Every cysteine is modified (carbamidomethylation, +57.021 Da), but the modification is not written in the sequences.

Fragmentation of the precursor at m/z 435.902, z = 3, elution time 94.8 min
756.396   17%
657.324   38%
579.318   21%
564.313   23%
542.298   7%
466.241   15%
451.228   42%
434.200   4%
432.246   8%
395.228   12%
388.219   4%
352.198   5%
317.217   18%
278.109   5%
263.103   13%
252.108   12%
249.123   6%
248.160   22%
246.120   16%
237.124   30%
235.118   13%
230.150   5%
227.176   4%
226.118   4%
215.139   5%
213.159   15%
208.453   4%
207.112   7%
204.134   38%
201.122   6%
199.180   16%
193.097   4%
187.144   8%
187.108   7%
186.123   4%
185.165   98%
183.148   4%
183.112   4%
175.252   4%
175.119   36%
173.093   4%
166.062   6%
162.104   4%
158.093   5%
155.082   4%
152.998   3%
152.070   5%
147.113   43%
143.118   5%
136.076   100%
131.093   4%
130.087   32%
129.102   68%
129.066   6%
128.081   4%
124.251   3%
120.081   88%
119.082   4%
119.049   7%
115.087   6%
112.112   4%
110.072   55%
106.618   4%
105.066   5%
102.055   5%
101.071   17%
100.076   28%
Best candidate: TIHNLYIFER (99%)
Modifications: none
Theoretical neutral mass: 1304.6877 Da
Share of listed intensity explained: 37%
Bonds covered: 7 of 9
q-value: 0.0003
Protein: Trafficking protein particle complex subunit (TRAPPC1, A0A674HUF5)
Protein positions: 2-11
Species: Taeniopygia guttata
Measured neutral mass: 1304.684 Da
Annotation:
| m/z | ion |
|---|---|
| 102.06 | immonium E |
| 110.07 | immonium H |
| 120.08 | immonium F |
| 136.08 | immonium Y |
| 158.09 | y1-17 |
| 175.12 | y1 |
| 187.14 | a2 |
| 215.14 | b2 |
| 226.12 | y3^2+ |
| 352.20 | b3 |
| 434.20 | y3-17 |
| 451.23 | y3 |
| 466.24 | b4 |
| 564.31 | y4 |
| 579.32 | b5 |
Apparently also in the isolation window: LVDFFTK/2 at m/z 435.24, with y1 147.11, b2 213.16, y2 248.16, y3 395.23, y4 542.30, y5 657.32, y6 756.40

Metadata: The sample analysed here came from Taeniopygia guttata. The digest was prepared with trypsin. The measurements used Q Exactive as the mass spectrometer and HCD for fragmentation.